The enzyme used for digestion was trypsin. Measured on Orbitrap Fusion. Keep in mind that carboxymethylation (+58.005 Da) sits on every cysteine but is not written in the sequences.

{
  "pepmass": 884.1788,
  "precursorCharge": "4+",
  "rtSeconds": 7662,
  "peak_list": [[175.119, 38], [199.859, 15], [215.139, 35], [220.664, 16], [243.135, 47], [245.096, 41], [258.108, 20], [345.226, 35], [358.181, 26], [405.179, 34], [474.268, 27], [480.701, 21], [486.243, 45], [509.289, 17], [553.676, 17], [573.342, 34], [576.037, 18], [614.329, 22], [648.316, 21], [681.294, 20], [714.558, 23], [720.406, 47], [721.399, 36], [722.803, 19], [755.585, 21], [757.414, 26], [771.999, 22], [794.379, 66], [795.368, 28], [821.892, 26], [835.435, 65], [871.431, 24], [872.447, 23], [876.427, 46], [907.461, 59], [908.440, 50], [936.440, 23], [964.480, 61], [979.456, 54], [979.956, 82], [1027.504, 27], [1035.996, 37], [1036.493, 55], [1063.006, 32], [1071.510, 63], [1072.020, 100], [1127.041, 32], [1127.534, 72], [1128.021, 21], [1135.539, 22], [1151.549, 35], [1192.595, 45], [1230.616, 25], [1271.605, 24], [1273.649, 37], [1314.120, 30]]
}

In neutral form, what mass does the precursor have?
(m/z − 1.00728) × 4 = 3532.686 Da.

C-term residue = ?
Arginine (R)

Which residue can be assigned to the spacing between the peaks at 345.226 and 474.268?
The interval measures 129.042 and matches glutamate (E), residue mass 129.043.

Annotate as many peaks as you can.
175.119 is y1 +R; 345.226 is y3 +GL; 474.268 is y4 +E; 573.342 is y5 +V; 720.406 is y6 +F; 835.435 is y7 +D; 964.480 is y8 +E; 1127.534 is y9 +Y; 1271.605 is y11 +GS; 821.892 is y14++ +KDQ; 979.456 is y17++ +SNN; 1035.996 is y18++ +I; 1071.510 is y19++ +A; 1135.539 is y20++ +Q; 1314.120 is y23++ +PM[+15.9949]L; 876.427 is y23+++; 243.135 is b2 +IE; 794.379 is b6; 907.461 is b7 +L; 1151.549 is b9 +PM[+15.9949]; 1063.006 is y19-NH3++; 1127.041 is y20-NH3++; 215.139 is a2; 245.096 is internal PM[+15.9949]; 258.108 is internal EQ; 358.181 is internal LPM[+15.9949]; 405.179 is internal FEQ; 486.243 is internal PM[+15.9949]LQ; 979.956 is y17++ isotope; 1036.493 is y18++ isotope; 1072.020 is y19++ isotope

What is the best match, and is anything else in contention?
1. IEFEQFLPM[+15.9949]LQAISNNKDQGSYEDFVEGLR [99%]

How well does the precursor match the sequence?
The error is +1.1 ppm, given a calculated m/z of 884.1778.

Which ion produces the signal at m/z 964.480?
The identity of the m/z 964.480 peak is y8: the last 8 residues (EDFVEGLR), charge 1+.